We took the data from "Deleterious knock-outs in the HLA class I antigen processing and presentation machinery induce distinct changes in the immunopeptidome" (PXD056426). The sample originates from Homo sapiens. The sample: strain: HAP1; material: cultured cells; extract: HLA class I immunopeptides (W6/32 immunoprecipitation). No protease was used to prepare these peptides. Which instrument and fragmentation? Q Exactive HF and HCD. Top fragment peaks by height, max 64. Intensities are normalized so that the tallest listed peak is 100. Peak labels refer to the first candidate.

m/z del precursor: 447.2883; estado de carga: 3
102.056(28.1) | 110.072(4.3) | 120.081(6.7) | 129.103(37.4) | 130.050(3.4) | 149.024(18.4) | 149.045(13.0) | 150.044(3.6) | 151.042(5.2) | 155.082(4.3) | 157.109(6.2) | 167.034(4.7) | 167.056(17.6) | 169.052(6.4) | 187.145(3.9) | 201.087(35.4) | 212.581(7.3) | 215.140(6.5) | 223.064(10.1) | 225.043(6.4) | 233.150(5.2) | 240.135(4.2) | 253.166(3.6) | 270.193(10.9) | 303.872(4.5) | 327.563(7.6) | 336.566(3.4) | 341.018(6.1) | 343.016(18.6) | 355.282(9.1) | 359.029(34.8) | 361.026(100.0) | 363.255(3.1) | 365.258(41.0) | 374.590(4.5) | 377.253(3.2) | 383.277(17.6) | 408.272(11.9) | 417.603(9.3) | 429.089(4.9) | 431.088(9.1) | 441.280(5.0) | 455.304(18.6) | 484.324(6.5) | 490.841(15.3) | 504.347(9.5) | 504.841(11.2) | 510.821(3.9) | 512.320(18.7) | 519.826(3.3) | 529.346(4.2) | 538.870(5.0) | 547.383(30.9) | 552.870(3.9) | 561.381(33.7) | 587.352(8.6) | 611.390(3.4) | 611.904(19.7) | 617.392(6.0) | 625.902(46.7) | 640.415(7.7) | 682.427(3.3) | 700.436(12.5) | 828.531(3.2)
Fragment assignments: y5 = 587.352 | y6 +I = 700.436 | y7 +K = 828.531 | b2 +RL = 270.193 | b3 +L = 383.277 | b4 +E = 512.320 | b5 +K = 640.415 | b6++ +I = 377.253 | b7++ +R = 455.304 | b8++ +V = 504.841 | b9++ +L = 561.381 | b10++ +E = 625.902 | y2-H2O = 201.087 | y6-H2O = 682.427 | b2-NH3 = 253.166 | b9-NH3++ = 552.870 | b10-NH3++ = 617.392 | a3 = 355.282 | a4 = 484.324 | prec-H2O+++ = 441.280 | imm. E = 102.056
Assignment: RLLEKIRVLEA
Match probability: 0.99
Close rivals: none
Molecular formula: C60H110N18O16
Calculated monoisotopic mass: 1338.8347 Da
Explained intensity: 36%
Bonds covered: 9 of 10
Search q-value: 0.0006
From protein: Centrosomal protein of 55 kDa (CEP55, Q53EZ4)
Precursor neutral mass: 1338.843 Da
Stretches of unproven order: R1-L2